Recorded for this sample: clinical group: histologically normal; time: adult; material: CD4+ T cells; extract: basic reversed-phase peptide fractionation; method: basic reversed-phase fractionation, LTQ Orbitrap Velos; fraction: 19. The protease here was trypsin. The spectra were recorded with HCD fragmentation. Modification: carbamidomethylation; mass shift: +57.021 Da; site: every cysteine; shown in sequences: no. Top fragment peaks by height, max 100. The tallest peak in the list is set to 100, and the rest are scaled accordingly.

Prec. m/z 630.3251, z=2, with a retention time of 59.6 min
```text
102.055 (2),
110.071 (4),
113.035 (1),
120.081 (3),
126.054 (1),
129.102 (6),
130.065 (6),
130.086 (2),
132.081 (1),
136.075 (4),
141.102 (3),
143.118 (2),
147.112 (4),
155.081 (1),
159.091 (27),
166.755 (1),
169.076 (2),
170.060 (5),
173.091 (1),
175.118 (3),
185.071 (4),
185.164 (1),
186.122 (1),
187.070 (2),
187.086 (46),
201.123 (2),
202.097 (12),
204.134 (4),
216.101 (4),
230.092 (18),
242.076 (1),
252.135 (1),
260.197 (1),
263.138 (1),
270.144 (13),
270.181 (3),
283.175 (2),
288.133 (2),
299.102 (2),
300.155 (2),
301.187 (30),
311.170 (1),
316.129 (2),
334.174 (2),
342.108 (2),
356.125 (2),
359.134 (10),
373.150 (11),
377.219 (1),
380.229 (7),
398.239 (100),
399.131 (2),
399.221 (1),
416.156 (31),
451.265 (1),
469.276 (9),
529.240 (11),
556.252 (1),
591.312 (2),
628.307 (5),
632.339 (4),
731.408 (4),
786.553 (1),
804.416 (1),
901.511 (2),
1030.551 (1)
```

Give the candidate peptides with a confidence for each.
[Carbamyl]-WEGLVYAPPGK
Confidence: very strong, 99%

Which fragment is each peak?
[(147.11, "y1+"), (204.13, "y2+"), (301.19, "y3+"), (398.24, "y4+"), (469.28, "y5+"), (632.34, "y6+"), (731.41, "y7+"), (901.51, "y9+"), (451.27, "y9++"), (1030.55, "y10+"), (230.09, "b1+"), (359.13, "b2+"), (416.16, "b3+"), (529.24, "b4+"), (628.31, "b5+"), (129.10, "y1-H2O+"), (130.09, "y1-NH3+"), (186.12, "y2-H2O+"), (283.18, "y3-H2O+"), (380.23, "y4-H2O+"), (202.10, "a1+"), (155.08, "PG internal"), (187.07, "EG internal"), (252.14, "PPG internal"), (263.14, "VY internal"), (270.18, "GLV internal"), (300.16, "EGL internal"), (334.17, "VYA internal"), (399.22, "EGLV internal"), (102.06, "E immonium"), (136.08, "Y immonium"), (159.09, "W immonium")]